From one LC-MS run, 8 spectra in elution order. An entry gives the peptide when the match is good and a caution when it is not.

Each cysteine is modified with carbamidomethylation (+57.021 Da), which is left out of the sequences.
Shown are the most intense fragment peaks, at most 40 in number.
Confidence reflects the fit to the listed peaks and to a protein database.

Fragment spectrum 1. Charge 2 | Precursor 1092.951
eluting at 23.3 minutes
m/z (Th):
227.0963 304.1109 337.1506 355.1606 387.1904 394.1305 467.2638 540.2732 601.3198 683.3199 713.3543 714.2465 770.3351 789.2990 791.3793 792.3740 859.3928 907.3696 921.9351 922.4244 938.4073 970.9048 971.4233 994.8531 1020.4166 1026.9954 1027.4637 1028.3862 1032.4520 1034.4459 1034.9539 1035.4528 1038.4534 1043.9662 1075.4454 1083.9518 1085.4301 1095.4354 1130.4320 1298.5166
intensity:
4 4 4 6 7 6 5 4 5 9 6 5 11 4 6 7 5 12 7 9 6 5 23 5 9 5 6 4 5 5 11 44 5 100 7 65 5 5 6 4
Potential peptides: {"EDKPEIEDVGS[Phospho]DEEEEKK": 0.60, "something unlisted": 0.40}
Matched peaks: 355.1606: b3-H2O, 387.1904: internal-EEK, 683.3199: internal-PEIEDV, 791.3793: y6, 921.9351: y16-H3PO4^2, 938.4073: b8-H2O, 970.9048: y16^2, 1032.4520: y9-H3PO4, 1038.4534: b9-NH3, 1043.9662: prec-H3PO4^2, 1083.9518: prec-H2O^2, 1130.4320: y9

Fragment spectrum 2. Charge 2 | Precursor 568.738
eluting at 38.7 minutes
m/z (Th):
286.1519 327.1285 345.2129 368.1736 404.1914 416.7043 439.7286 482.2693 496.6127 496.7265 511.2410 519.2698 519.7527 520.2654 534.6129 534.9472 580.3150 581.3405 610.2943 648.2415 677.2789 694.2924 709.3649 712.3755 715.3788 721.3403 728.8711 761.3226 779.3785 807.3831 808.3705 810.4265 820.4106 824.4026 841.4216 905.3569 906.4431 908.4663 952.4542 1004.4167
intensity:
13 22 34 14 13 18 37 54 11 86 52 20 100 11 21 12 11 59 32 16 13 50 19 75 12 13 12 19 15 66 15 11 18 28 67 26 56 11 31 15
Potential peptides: {"S[Phospho]QEMVHLVN": 0.99}
Matched peaks: 327.1285: b3-H3PO4, 345.2129: y3, 368.1736: internal-MVH, 404.1914: b7-H3PO4^2, 482.2693: y4, 519.7527: prec-H3PO4^2, 581.3405: y5, 694.2924: b6-H3PO4, 712.3755: y6, 807.3831: b7-H3PO4, 824.4026: y7-NH3, 841.4216: y7, 905.3569: b7, 906.4431: b8-H3PO4, 952.4542: y8-NH3, 1004.4167: b8

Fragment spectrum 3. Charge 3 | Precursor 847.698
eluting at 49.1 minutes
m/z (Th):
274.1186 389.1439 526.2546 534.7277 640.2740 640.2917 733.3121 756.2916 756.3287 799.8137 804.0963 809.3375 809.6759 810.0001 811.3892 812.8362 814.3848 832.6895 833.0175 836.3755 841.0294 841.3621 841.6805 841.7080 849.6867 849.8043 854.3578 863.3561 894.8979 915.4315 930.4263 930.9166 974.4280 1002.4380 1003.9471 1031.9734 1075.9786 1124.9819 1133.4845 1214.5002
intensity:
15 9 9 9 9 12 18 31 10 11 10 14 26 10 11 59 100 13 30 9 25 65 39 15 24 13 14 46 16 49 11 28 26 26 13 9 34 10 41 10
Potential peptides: {"LCDFGFARAMS[Phospho]TNTM[Oxidation]VLTS[Phospho]IK at M+2": 0.15, "LCDFGFARAMS[Phospho]TNTM[Oxidation]VLT[Phospho]SIK at M+2": 0.10, "LCDFGFARAMS[Phospho]TNT[Phospho]M[Oxidation]VLTSIK at M+2": 0.05, "LCDFGFARAMSTNT[Phospho]M[Oxidation]VLTS[Phospho]IK at M+2": 0.05, "something unlisted": 0.65}
Same sequence; the site is what is uncertain.
Matched peaks (best match): 274.1186: b2, 389.1439: b3, 809.3375: y20^3, 809.6759: y20^3 13C, 814.3848: prec-H3PO4^3, 841.0294: prec-H2O^3, 841.3621: prec-NH3^3, 1002.4380: y17^2, 1075.9786: y18^2, 1124.9819: y19-NH3^2, 1133.4845: y19^2

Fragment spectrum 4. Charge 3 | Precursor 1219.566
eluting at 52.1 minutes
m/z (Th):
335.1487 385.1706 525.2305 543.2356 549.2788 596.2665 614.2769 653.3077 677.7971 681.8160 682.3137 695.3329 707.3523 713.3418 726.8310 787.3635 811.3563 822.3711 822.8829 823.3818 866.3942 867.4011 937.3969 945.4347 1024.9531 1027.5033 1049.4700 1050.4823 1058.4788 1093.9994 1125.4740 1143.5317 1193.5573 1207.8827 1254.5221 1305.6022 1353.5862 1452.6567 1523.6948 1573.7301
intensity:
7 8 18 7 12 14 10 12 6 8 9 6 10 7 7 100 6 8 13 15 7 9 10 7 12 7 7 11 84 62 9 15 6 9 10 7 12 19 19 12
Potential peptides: no peptide assigned

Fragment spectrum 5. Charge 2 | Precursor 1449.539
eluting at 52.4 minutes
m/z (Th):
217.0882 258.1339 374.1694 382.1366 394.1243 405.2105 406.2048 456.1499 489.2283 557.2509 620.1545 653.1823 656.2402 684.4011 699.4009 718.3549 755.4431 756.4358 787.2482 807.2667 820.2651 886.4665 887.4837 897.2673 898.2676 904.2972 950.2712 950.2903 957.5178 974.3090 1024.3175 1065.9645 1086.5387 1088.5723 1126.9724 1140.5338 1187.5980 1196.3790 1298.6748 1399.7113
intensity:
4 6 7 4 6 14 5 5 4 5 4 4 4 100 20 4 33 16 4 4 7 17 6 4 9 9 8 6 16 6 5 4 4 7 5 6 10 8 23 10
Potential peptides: {"SMM[Oxidation]GDDEDACS[Phospho]DTEATEAMAPDILAR": 0.35, "SM[Oxidation]MGDDEDACS[Phospho]DTEATEAMAPDILAR": 0.25, "SM[Oxidation]MGDDEDACSDT[Phospho]EATEAMAPDILAR": 0.25, "something unlisted": 0.15}
Same sequence; the site is what is uncertain.
Matched peaks (best match): 653.1823: b6, 684.4011: y6, 755.4431: y7, 886.4665: y8, 897.2673: b8, 904.2972: b9-CH4SO, 950.2903: b9-H2O, 957.5178: y9, 1187.5980: y11

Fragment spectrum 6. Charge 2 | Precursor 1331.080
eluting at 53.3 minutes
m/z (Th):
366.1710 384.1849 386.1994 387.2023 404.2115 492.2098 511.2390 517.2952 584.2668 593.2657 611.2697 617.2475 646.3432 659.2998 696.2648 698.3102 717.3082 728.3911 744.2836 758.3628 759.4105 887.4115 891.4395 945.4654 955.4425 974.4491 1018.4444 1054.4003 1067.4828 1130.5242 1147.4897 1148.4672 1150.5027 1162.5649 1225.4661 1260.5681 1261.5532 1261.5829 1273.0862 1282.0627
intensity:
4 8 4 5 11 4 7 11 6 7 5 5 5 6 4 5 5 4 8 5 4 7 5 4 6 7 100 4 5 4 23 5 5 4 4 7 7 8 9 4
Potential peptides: {"NTSVGSTSTGVES[Phospho]ILEPCDEIEQK at M+1": 0.35, "NTSVGSTS[Phospho]TGVESILEPCDEIEQK at M+1": 0.15, "NTSVGS[Phospho]TSTGVESILEPCDEIEQK at M+1": 0.10, "NTSVGSTST[Phospho]GVESILEPCDEIEQK at M+1": 0.10, "something unlisted": 0.30}
Same sequence; the site is what is uncertain.
Matched peaks (best match): 384.1849: b4-H2O, 386.1994: y3-H2O, 404.2115: y3, 517.2952: y4, 646.3432: y5, 744.2836: internal-PCDEIE, 1018.4444: y8, 1130.5242: y21-H3PO4^2, 1147.4897: y9, 1260.5681: y10

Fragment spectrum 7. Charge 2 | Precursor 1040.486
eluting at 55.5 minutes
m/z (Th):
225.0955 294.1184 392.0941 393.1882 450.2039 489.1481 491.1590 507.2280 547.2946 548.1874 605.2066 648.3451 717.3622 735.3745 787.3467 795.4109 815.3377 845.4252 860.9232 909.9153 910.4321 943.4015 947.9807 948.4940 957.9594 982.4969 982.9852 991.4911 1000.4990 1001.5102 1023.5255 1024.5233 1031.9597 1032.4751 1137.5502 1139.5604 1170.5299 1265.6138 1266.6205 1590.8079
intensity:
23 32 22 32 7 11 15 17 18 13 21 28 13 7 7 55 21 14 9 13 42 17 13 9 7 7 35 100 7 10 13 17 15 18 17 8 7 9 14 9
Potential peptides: {"SHS[Phospho]VGGPLQNIDFTQRPF": 0.99}
Matched peaks: 225.0955: b2, 294.1184: b3-H3PO4, 392.0941: b3, 393.1882: b4-H3PO4, 450.2039: b5-H3PO4, 491.1590: b4, 507.2280: b6-H3PO4, 547.2946: y4, 548.1874: b5, 605.2066: b6, 648.3451: y5, 717.3622: b8-H3PO4, 787.3467: a8, 795.4109: y6, 815.3377: b8, 845.4252: b9-H3PO4, 910.4321: y7, 943.4015: b9, 947.9807: y17-H3PO4^2, 957.9594: b17^2, 991.4911: prec-H3PO4^2, 1023.5255: y8, 1024.5233: y8 13C, 1031.9597: prec-NH3^2, 1137.5502: y9, 1170.5299: b11, 1265.6138: y10

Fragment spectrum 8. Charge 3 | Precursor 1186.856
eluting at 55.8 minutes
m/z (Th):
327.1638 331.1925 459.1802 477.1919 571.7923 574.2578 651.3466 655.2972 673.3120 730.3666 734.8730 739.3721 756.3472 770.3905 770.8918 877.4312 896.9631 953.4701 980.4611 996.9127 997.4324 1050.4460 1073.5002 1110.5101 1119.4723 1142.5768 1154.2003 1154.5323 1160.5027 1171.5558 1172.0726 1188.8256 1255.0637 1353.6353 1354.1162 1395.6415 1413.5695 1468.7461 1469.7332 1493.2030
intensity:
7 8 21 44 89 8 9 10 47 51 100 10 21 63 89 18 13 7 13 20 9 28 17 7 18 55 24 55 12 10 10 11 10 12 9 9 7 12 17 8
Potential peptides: {"SSSSQPVT[Phospho]PVS[Phospho]PVWS[Phospho]PGVAPTQPPAFPTSNPSK": 0.85, "something unlisted": 0.15}
Matched peaks: 327.1638: internal-PTQ, 331.1925: y3, 459.1802: b5-H2O, 477.1919: b5, 571.7923: y11^2, 574.2578: internal-PVT[Phospho]PV, 655.2972: b7-H2O, 673.3120: b7, 730.3666: y7, 734.8730: y14^2, 756.3472: b8-H3PO4, 770.3905: y15^2, 770.8918: y15^2 13C, 877.4312: y8, 896.9631: y18^2, 980.4611: y19^2, 1050.4460: b10, 1073.5002: y20^2, 1119.4723: b11-H3PO4, 1142.5768: y11, 1154.2003: prec-H3PO4^3, 1154.5323: prec-H3PO4^3 13C, 1171.5558: y22^2, 1255.0637: y23^2, 1413.5695: b13, 1468.7461: y14

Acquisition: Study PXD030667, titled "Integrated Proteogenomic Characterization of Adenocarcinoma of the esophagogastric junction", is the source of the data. The biological material was derived from Homo sapiens. Protein digestion was performed with trypsin. Source instrument: autoflex.